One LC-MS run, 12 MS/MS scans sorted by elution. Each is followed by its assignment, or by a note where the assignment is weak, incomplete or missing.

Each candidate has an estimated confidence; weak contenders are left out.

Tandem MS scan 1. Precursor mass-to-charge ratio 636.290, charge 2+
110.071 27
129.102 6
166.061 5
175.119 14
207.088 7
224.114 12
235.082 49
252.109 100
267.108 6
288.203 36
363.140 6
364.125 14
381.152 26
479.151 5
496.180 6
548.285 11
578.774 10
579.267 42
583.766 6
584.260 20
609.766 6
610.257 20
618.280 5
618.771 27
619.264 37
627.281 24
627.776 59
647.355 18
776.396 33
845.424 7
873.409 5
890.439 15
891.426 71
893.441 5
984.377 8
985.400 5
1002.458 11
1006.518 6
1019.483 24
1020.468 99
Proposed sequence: NHEN[Deamidated]EVMELR - confident
Modifications: deamidation on N4
Calculated mass: 1270.5612 Da
Explained intensity: 76%
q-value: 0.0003
Residues whose order the peaks leave open: M7-E8
Peak labels:
110.071 27 immonium H
129.102 6 ?
166.061 5 ?
175.119 14 y1
207.088 7 ?
224.114 12 a2
235.082 49 b2-NH3
252.109 100 b2
267.108 6 int HE
288.203 36 y2
363.140 6 b3-H2O
364.125 14 b3-NH3
381.152 26 b3
479.151 5 b4-NH3
496.180 6 b4
548.285 11 y4
578.774 10 ?
579.267 42 y9++
583.766 6 ?
584.260 20 ?
609.766 6 ?
610.257 20 ?
618.280 5 ?
618.771 27 ?
619.264 37 ?
627.281 24 prec-H2O++
627.776 59 prec-NH3++
647.355 18 y5
776.396 33 y6
845.424 7 ?
873.409 5 y7-H2O
890.439 15 ?
891.426 71 y7
893.441 5 ?
984.377 8 b8
985.400 5 ?
1002.458 11 y8-H2O
1006.518 6 ?
1019.483 24 ?
1020.468 99 y8

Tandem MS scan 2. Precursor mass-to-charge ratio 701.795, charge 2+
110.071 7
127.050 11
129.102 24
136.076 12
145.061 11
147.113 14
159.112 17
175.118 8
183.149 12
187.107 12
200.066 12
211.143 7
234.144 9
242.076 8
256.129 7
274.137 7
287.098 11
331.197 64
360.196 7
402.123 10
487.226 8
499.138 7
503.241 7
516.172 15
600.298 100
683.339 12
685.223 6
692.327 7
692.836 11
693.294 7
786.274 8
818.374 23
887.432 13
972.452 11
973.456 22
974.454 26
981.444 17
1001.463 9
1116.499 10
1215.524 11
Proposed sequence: [Carbamidomethyl]-DNDNWTPGDPSK - likely; D[Carbamidomethyl]NDNWTPGDPSK - unlikely
The doubt is over which residue is modified.
Peak labels, taking the likeliest candidate:
110.071 7 ?
127.050 11 ?
129.102 24 y1-H2O
136.076 12 ?
145.061 11 a1
147.113 14 y1
159.112 17 ?
175.118 8 ?
183.149 12 ?
187.107 12 ?
200.066 12 ?
211.143 7 ?
234.144 9 y2
242.076 8 ?
256.129 7 int TPG
274.137 7 ?
287.098 11 b2
331.197 64 y3
360.196 7 ?
402.123 10 b3
487.226 8 ?
499.138 7 b4-NH3
503.241 7 y5
516.172 15 b4
600.298 100 y6
683.339 12 y7-H2O
685.223 6 b5-NH3
692.327 7 ?
692.836 11 ?
693.294 7 prec-NH3++
786.274 8 b6-NH3
818.374 23 ?
887.432 13 y8
972.452 11 ?
973.456 22 ?
974.454 26 ?
981.444 17 ?
1001.463 9 y9
1116.499 10 y10
1215.524 11 ?

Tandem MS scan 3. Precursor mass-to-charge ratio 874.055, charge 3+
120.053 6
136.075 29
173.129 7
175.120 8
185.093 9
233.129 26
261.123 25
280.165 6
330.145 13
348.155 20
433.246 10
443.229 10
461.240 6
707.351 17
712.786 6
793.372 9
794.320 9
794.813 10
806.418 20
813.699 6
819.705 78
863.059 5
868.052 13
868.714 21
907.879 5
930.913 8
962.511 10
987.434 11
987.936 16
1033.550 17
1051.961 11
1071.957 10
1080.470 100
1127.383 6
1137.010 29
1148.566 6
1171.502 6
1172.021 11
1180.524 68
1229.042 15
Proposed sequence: YPSIGENNC[Carbamidomethyl]GH[Carbamidomethyl]GEDAGVVC[Carbamidomethyl]SATIR - possible; YPSIGENNC[Carbamidomethyl]GHGE[Carbamidomethyl]DAGVVC[Carbamidomethyl]SATIR - unlikely
The doubt is over which residue is modified.
Peak labels, taking the likeliest candidate:
120.053 6 ?
136.075 29 immonium Y
173.129 7 ?
175.120 8 y1
185.093 9 int PS
233.129 26 a2
261.123 25 b2
280.165 6 ?
330.145 13 b3-H2O
348.155 20 b3
433.246 10 a4
443.229 10 b4-H2O
461.240 6 b4
707.351 17 y6
712.786 6 ?
793.372 9 y15++
794.320 9 b14++
794.813 10 ?
806.418 20 y7
813.699 6 ?
819.705 78 y23+++
863.059 5 ?
868.052 13 prec-H2O+++
868.714 21 ?
907.879 5 b17++
930.913 8 ?
962.511 10 y9
987.434 11 y18++
987.936 16 y18++ iso1
1033.550 17 y10
1051.961 11 y19++
1071.957 10 y20-NH3++
1080.470 100 y20++
1127.383 6 ?
1137.010 29 y21++
1148.566 6 y11
1171.502 6 y22-H2O++
1172.021 11 y22-NH3++
1180.524 68 y22++
1229.042 15 y23++

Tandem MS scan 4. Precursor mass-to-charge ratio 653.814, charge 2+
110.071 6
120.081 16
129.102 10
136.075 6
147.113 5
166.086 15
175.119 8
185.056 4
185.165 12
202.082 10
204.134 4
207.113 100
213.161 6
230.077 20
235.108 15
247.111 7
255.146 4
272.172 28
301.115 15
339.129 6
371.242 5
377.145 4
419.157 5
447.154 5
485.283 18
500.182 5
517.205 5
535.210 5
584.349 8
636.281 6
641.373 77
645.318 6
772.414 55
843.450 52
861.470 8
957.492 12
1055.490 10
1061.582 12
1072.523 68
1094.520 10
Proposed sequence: SFN[Deamidated]NAMGVNVPR - probable; SFNN[Deamidated]AMGVNVPR - unlikely
The doubt is over which residue is modified.
Modifications: deamidation on N3
Calculated mass: 1305.6136 Da
Explained intensity: 80%
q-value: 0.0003
Residues whose order the peaks leave open: S1-F2
Peak labels, taking the likeliest candidate:
110.071 6 ?
120.081 16 immonium F
129.102 10 ?
136.075 6 ?
147.113 5 ?
166.086 15 ?
175.119 8 y1
185.056 4 ?
185.165 12 ?
202.082 10 int N[Deamidated]N-CO
204.134 4 ?
207.113 100 a2
213.161 6 ?
230.077 20 int N[Deamidated]N
235.108 15 b2
247.111 7 ?
255.146 4 y2-NH3
272.172 28 y2
301.115 15 int N[Deamidated]NA
339.129 6 ?
371.242 5 y3
377.145 4 int FN[Deamidated]N
419.157 5 ?
447.154 5 b4-NH3
485.283 18 y4
500.182 5 ?
517.205 5 b5-H2O
535.210 5 b5
584.349 8 y5
636.281 6 ?
641.373 77 y6
645.318 6 ?
772.414 55 y7
843.450 52 y8
861.470 8 ?
957.492 12 y9
1055.490 10 y10-NH3
1061.582 12 ?
1072.523 68 y10
1094.520 10 ?

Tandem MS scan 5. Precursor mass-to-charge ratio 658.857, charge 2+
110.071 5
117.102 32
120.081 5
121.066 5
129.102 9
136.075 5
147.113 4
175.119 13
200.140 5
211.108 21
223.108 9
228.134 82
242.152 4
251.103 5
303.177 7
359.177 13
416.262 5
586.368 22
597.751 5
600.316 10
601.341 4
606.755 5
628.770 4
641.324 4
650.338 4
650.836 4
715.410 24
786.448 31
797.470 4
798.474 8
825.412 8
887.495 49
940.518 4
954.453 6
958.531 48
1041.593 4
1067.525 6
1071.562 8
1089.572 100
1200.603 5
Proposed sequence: VQMATAEGLIQR - confident
Modifications: none
Calculated mass: 1315.6918 Da
Explained intensity: 77%
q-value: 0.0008
Residues whose order the peaks leave open: V1-Q2, G8-L9
Peak labels:
110.071 5 ?
117.102 32 ?
120.081 5 ?
121.066 5 ?
129.102 9 ?
136.075 5 ?
147.113 4 ?
175.119 13 y1
200.140 5 a2
211.108 21 b2-NH3
223.108 9 ?
228.134 82 b2
242.152 4 int IQ
251.103 5 ?
303.177 7 y2
359.177 13 b3
416.262 5 y3
586.368 22 y5
597.751 5 ?
600.316 10 y11-H2O++
601.341 4 ?
606.755 5 ?
628.770 4 ?
641.324 4 ?
650.338 4 prec-NH3++
650.836 4 prec-NH3++ iso1
715.410 24 y6
786.448 31 y7
797.470 4 ?
798.474 8 ?
825.412 8 ?
887.495 49 y8
940.518 4 y9-H2O
954.453 6 ?
958.531 48 y9
1041.593 4 ?
1067.525 6 ?
1071.562 8 y10-H2O
1089.572 100 y10
1200.603 5 y11-NH3

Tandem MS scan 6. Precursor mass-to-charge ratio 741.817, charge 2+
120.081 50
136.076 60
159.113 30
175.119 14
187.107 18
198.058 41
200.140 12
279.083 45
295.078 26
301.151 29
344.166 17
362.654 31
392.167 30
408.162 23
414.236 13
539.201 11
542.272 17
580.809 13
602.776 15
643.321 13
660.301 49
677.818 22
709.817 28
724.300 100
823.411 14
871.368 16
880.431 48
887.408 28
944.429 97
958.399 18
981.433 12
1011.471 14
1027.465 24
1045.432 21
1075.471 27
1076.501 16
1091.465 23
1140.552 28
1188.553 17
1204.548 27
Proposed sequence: MM[Dioxidation]LMGPM[Oxidation]TGFYR - possible; M[Dioxidation]MLMGPM[Oxidation]TGFYR - possible
The doubt is over which residue is modified.
Peak labels, taking the likeliest candidate:
120.081 50 immonium F
136.076 60 immonium Y
159.113 30 ?
175.119 14 y1
187.107 18 ?
198.058 41 ?
200.140 12 ?
279.083 45 ?
295.078 26 b2
301.151 29 ?
344.166 17 ?
362.654 31 ?
392.167 30 ?
408.162 23 b3
414.236 13 ?
539.201 11 b4
542.272 17 y4
580.809 13 ?
602.776 15 ?
643.321 13 y5
660.301 49 ?
677.818 22 ?
709.817 28 prec-CH4SO++
724.300 100 ?
823.411 14 y7-CH4SO
871.368 16 ?
880.431 48 y8-CH4SO
887.408 28 y7
944.429 97 y8
958.399 18 ?
981.433 12 ?
1011.471 14 y9-CH4SO
1027.465 24 ?
1045.432 21 ?
1075.471 27 y9
1076.501 16 ?
1091.465 23 ?
1140.552 28 ?
1188.553 17 y10
1204.548 27 ?

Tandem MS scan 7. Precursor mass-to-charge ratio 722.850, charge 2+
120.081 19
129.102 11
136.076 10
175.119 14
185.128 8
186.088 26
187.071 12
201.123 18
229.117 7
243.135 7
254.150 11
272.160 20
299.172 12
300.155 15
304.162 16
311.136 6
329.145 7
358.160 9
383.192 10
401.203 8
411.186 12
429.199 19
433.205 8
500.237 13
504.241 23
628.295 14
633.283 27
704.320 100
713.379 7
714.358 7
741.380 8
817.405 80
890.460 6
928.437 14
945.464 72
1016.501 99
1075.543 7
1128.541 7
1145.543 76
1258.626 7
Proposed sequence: AN[Deamidated]LEAQIAEAEER - confident
Modifications: deamidation on N2
Calculated mass: 1443.6842 Da
Explained intensity: 85%
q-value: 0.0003
Residues whose order the peaks leave open: A1-N2
Peak labels:
120.081 19 ?
129.102 11 ?
136.076 10 ?
175.119 14 y1
185.128 8 int IA
186.088 26 ?
187.071 12 b2
201.123 18 int N[Deamidated]L-CO
229.117 7 int N[Deamidated]L
243.135 7 int LE
254.150 11 ?
272.160 20 a3
299.172 12 ?
300.155 15 b3
304.162 16 y2
311.136 6 int EAQ-H2O
329.145 7 int EAQ
358.160 9 int N[Deamidated]LE
383.192 10 ?
401.203 8 a4
411.186 12 b4-H2O
429.199 19 b4
433.205 8 y3
500.237 13 b5
504.241 23 y4
628.295 14 b6
633.283 27 y5
704.320 100 y6
713.379 7 a7
714.358 7 ?
741.380 8 b7
817.405 80 y7
890.460 6 ?
928.437 14 y8-NH3
945.464 72 y8
1016.501 99 y9
1075.543 7 ?
1128.541 7 ?
1145.543 76 y10
1258.626 7 y11

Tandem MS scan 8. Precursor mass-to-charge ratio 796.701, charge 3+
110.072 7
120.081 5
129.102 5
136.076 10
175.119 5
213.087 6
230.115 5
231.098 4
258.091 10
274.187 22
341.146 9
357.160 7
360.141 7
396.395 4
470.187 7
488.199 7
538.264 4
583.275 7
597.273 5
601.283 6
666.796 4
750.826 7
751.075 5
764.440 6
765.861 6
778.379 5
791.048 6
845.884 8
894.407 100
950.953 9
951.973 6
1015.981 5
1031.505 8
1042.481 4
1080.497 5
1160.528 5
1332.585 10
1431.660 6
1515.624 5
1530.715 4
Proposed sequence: GATEEIPC[Carbamidomethyl]VVGDEHVW[Dioxidation]TSDVR - likely
Peak labels:
110.072 7 immonium H
120.081 5 ?
129.102 5 ?
136.076 10 ?
175.119 5 y1
213.087 6 int TE-H2O
230.115 5 b3
231.098 4 int TE
258.091 10 int PC[Carbamidomethyl]
274.187 22 y2
341.146 9 b4-H2O
357.160 7 int PC[Carbamidomethyl]V
360.141 7 int TEE
396.395 4 ?
470.187 7 b5-H2O
488.199 7 b5
538.264 4 ?
583.275 7 b6-H2O
597.273 5 ?
601.283 6 b6
666.796 4 y11++
750.826 7 ?
751.075 5 ?
764.440 6 ?
765.861 6 y13++
778.379 5 ?
791.048 6 ?
845.884 8 y14++
894.407 100 y15++
950.953 9 y16++
951.973 6 ?
1015.981 5 ?
1031.505 8 y8
1042.481 4 ?
1080.497 5 ?
1160.528 5 y9
1332.585 10 y11
1431.660 6 y12
1515.624 5 ?
1530.715 4 y13

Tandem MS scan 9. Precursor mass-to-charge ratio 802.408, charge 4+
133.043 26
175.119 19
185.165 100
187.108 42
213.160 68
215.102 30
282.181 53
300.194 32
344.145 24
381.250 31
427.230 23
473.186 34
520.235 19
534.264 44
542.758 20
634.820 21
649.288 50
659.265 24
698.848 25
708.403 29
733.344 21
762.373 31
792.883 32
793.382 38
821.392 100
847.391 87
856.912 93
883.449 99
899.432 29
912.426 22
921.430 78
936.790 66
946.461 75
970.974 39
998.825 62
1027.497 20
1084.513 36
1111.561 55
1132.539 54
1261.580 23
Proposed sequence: VLSVC[Carbamidomethyl]PSNKPAIVEAGGMQALGQHLN[Deamidated]GSSQR - confident
Modifications: carbamidomethylation on C5 and deamidation on N26
Calculated mass: 3205.5972 Da
Explained intensity: 76%
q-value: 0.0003
Residues whose order the peaks leave open: V1-L2, P6-K9, P10-I12, G17-M18, A20-L21, G27-Q30
Peak labels:
133.043 26 immonium C(cam)
175.119 19 y1
185.165 100 a2
187.108 42 int SV
213.160 68 b2
215.102 30 ?
282.181 53 b3-H2O
300.194 32 b3
344.145 24 ?
381.250 31 b4-H2O
427.230 23 int PSNK
473.186 34 ?
520.235 19 ?
534.264 44 y5
542.758 20 y10++
634.820 21 y12++
649.288 50 y6
659.265 24 ?
698.848 25 y13++
708.403 29 ?
733.344 21 ?
762.373 31 y7
792.883 32 y15++
793.382 38 y15++ iso1
821.392 100 y16++
847.391 87 ?
856.912 93 y17++
883.449 99 y26+++
899.432 29 y8
912.426 22 y18-H2O++
921.430 78 y18++
936.790 66 y27+++
946.461 75 ?
970.974 39 y19++
998.825 62 y29+++
1027.497 20 y9
1084.513 36 y10
1111.561 55 y22++
1132.539 54 ?
1261.580 23 ?

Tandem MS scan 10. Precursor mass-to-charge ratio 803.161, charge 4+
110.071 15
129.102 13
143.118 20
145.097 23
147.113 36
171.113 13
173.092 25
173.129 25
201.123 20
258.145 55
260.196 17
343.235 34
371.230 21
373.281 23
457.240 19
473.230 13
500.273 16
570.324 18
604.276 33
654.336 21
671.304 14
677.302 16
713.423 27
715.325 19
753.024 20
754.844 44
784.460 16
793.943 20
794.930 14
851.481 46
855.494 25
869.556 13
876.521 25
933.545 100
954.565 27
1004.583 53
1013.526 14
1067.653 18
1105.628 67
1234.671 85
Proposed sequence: TAVIDH[Carbamidomethyl]HNFDVSDPGEHTLIVAAPENLLK - unlikely; TAVIDHH[Carbamidomethyl]NFDVSDPGEHTLIVAAPENLLK - unlikely
The doubt is over which residue is modified.
Peak labels, taking the likeliest candidate:
110.071 15 immonium H
129.102 13 y1-H2O
143.118 20 ?
145.097 23 a2
147.113 36 y1
171.113 13 ?
173.092 25 b2
173.129 25 ?
201.123 20 ?
258.145 55 ?
260.196 17 y2
343.235 34 ?
371.230 21 ?
373.281 23 y3
457.240 19 ?
473.230 13 b8++
500.273 16 b5
570.324 18 ?
604.276 33 b10++
654.336 21 ?
671.304 14 ?
677.302 16 b18+++
713.423 27 y6
715.325 19 ?
753.024 20 ?
754.844 44 b13++
784.460 16 y7
793.943 20 y15-H2O++
794.930 14 ?
851.481 46 y16++
855.494 25 y8
869.556 13 ?
876.521 25 ?
933.545 100 ?
954.565 27 y9
1004.583 53 ?
1013.526 14 ?
1067.653 18 y10
1105.628 67 ?
1234.671 85 ?

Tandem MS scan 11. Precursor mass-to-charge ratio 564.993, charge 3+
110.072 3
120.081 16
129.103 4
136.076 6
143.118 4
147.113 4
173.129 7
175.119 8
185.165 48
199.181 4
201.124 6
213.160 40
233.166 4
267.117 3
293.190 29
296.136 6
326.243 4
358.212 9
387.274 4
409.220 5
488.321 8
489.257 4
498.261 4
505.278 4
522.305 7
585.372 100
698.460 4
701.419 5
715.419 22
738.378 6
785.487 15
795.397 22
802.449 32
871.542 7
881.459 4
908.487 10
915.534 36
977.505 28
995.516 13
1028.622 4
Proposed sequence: TH[Carbamidomethyl]LLTDGLSIPTVLR - possible; [Carbamidomethyl]-THLLTDGLSIPTVLR - unlikely
The doubt is over which residue is modified.
Peak labels, taking the likeliest candidate:
110.072 3 immonium H
120.081 16 ?
129.103 4 ?
136.076 6 ?
143.118 4 ?
147.113 4 ?
173.129 7 int LS-CO
175.119 8 y1
185.165 48 int VL-CO
199.181 4 ?
201.124 6 int LS
213.160 40 int VL
233.166 4 ?
267.117 3 ?
293.190 29 y5++
296.136 6 b2
326.243 4 ?
358.212 9 ?
387.274 4 y3
409.220 5 b3
488.321 8 y4
489.257 4 b9-H2O++
498.261 4 b9++
505.278 4 ?
522.305 7 b4
585.372 100 y5
698.460 4 y6
701.419 5 ?
715.419 22 ?
738.378 6 b6
785.487 15 y7
795.397 22 b7
802.449 32 ?
871.542 7 ?
881.459 4 ?
908.487 10 b8
915.534 36 ?
977.505 28 b9-H2O
995.516 13 b9
1028.622 4 ?

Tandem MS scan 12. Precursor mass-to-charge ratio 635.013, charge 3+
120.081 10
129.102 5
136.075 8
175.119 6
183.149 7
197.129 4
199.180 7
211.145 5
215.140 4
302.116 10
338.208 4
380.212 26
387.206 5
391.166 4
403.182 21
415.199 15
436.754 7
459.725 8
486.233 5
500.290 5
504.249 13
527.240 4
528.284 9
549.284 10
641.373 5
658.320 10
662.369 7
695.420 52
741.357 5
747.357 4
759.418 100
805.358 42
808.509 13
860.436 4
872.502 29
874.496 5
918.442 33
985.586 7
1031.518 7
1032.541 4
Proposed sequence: ITMAAPGM[Dioxidation]IILPIVM[Oxidation]QR - likely; ITM[Dioxidation]AAPGMIILPIVM[Oxidation]QR - unlikely
The doubt is over which residue is modified.
Peak labels, taking the likeliest candidate:
120.081 10 ?
129.102 5 ?
136.075 8 ?
175.119 6 y1
183.149 7 int LP-CO
197.129 4 b2-H2O
199.180 7 ?
211.145 5 int LP
215.140 4 b2
302.116 10 ?
338.208 4 ?
380.212 26 y6++
387.206 5 ?
391.166 4 ?
403.182 21 ?
415.199 15 ?
436.754 7 y7++
459.725 8 ?
486.233 5 ?
500.290 5 ?
504.249 13 ?
527.240 4 ?
528.284 9 ?
549.284 10 y4
641.373 5 ?
658.320 10 ?
662.369 7 y5
695.420 52 y6-CH4SO
741.357 5 ?
747.357 4 ?
759.418 100 y6
805.358 42 b8
808.509 13 y7-CH4SO
860.436 4 ?
872.502 29 y7
874.496 5 ?
918.442 33 b9
985.586 7 y8
1031.518 7 b10
1032.541 4 ?

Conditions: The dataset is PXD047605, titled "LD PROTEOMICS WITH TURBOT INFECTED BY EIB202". The sample was taken from Scophthalmus maximus. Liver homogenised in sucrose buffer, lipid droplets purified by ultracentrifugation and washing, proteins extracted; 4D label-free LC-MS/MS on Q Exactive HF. The sample: material: liver lipid droplets; time: 48 hours post-injection; treatment: PBS injection (control). The protease used was trypsin. The mass spectrometer used was Q Exactive HF, with HCD as the fragmentation method.